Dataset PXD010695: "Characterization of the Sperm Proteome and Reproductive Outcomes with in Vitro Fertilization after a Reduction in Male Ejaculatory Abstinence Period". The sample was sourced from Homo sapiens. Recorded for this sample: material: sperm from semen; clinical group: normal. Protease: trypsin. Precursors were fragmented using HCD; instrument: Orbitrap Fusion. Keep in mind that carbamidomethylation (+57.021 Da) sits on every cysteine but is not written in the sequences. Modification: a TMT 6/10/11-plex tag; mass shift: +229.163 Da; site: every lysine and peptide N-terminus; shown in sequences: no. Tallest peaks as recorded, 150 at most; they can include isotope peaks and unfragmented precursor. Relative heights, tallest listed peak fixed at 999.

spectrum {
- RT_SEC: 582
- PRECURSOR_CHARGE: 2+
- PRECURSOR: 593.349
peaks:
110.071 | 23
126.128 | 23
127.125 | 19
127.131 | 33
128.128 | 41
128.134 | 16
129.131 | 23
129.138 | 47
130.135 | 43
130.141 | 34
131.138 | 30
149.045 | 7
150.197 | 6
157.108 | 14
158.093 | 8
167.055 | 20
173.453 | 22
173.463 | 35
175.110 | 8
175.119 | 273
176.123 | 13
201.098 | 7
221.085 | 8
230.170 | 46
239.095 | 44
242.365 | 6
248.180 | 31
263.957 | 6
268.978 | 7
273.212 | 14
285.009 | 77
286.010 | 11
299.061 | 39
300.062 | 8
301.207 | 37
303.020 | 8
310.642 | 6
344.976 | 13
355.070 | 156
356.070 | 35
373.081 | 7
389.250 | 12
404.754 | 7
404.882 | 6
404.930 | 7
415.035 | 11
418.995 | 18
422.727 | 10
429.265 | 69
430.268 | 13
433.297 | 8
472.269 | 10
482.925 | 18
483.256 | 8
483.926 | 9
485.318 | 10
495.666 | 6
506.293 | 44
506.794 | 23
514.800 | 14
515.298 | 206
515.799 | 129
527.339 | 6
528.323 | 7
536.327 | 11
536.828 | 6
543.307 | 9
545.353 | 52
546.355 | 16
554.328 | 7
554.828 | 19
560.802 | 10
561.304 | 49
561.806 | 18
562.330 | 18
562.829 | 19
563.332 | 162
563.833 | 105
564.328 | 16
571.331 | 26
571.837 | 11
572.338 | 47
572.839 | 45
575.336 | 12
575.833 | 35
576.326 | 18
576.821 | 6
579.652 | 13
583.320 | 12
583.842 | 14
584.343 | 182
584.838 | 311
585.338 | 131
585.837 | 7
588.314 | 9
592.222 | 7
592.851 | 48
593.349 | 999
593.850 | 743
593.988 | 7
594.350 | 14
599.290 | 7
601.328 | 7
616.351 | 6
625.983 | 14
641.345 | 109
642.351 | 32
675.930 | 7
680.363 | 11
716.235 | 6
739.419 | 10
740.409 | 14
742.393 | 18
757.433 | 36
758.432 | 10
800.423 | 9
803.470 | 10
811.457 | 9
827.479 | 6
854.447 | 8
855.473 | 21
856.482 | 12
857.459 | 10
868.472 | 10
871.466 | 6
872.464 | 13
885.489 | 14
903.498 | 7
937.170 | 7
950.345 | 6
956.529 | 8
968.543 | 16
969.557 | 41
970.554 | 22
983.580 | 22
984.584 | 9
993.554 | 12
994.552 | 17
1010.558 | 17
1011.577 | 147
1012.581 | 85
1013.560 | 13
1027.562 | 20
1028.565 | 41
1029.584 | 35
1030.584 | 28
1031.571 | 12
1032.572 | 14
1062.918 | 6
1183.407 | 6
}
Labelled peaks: 593.349 is precursor^2, 593.850 is precursor^2+i, 584.838 is precursor-17^2, 175.119 is y1, 584.343 is precursor-18^2, 1011.577 is b7, 585.338 is precursor-17^2+i, 641.345 is b4, 1012.581 is b7+i, 429.265 is b2, 545.353 is y4, 129.138 is reporter ion, 230.170 is tag ion, 506.293 is b7^2, 130.135 is reporter ion, 128.128 is reporter ion, 301.207 is b1, 757.433 is y6, 130.141 is reporter ion, 127.131 is reporter ion, 642.351 is b4+i, 131.138 is reporter ion, 126.128 is reporter ion, 129.131 is reporter ion, 506.794 is b7^2+i, 983.580 is a7, 855.473 is b6, 127.125 is reporter ion, 742.393 is b5, 994.552 is b7-17, 546.355 is y4+i, 128.134 is reporter ion, 594.350 is precursor^2+2i, 740.409 is y6-17, 273.212 is a1, 885.489 is y7, 157.108 is y1-18, 430.268 is b2+i, 176.123 is y1+i, 856.482 is b6+i, 583.320 is internal-PDTLR, 758.432 is y6+i, 739.419 is y6-18, 984.584 is a7+i, 158.093 is y1-17, 585.837 is precursor-17^2+2i, 528.323 is y4-17, 827.479 is a6, 527.339 is y4-18
Sequences that fit: {"AQPDTLRR": "95%"}
Monoisotopic mass: 1184.6829 Da
Share of listed intensity explained: 63%
Cleavages seen: 6 of 7
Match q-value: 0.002
Order not fixed by the main ion series: P3-D4